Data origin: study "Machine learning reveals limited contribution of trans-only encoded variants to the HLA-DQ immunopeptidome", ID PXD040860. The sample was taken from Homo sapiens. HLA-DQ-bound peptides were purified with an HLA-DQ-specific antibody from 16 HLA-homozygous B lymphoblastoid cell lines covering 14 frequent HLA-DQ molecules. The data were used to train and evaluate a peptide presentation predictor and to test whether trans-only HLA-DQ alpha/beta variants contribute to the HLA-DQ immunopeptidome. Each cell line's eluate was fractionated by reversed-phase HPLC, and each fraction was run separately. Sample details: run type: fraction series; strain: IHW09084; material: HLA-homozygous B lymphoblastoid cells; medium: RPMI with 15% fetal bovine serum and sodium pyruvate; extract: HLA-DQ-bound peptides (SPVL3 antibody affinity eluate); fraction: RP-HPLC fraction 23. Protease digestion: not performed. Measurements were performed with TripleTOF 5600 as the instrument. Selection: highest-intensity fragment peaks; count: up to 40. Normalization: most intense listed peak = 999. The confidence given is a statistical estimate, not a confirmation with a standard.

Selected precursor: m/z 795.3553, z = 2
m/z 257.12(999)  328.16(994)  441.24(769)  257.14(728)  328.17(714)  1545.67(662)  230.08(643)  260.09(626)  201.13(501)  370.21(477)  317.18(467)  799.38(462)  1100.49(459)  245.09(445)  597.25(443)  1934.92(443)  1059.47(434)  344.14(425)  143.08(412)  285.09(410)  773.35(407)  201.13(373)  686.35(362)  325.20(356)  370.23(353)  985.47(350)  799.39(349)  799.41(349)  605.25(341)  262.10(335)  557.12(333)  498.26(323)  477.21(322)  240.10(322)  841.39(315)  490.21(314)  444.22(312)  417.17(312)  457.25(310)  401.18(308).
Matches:
#1 AANALSGDVWDIDNE (confidence 0.99)
PTMs: none
Calculated mass: 1588.7005 Da
Share of listed intensity explained: 31%
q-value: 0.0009
Observed mass: 1588.696 Da
Fragment ions: 257.12: b(3), 328.16: b(4), 441.24: b(5), 1100.49: b(11), 143.08: b(2), 985.47: b(10), 799.39: b(9), 262.10: y(2), 240.10: b(3)-NH3, 490.21: y(4), 401.18: DVW internal